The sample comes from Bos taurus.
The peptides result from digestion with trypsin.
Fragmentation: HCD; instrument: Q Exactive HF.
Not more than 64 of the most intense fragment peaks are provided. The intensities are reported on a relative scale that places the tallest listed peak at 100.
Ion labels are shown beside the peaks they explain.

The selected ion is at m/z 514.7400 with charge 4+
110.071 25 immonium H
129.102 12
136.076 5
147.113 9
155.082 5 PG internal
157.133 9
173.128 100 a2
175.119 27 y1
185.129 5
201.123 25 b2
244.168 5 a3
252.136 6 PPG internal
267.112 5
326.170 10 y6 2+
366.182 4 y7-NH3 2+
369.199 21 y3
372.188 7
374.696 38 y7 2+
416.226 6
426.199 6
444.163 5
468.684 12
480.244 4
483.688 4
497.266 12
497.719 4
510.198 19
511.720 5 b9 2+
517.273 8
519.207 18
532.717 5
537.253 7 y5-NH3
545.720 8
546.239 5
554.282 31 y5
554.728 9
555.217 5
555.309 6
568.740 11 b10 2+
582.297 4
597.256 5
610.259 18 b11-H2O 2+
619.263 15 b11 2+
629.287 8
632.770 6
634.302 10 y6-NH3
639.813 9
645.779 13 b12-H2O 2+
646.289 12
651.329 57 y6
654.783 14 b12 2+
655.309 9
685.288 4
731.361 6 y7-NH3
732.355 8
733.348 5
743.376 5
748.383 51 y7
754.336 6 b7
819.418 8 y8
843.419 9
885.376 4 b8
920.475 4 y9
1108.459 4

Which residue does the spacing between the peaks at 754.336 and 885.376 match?
Gap 131.040: methionine (M), residue mass 131.040.

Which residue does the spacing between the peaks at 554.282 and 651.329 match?
They sit 97.047 apart, and that matches proline (P) (residue mass 97.053).

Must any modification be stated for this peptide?
No, there is none to report.

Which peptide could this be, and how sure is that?
1) TVASHEEMHNTAPPGQGHR (confidence 99%)

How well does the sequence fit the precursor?
The deviation from the calculated m/z of 514.7408 is -1.5 ppm.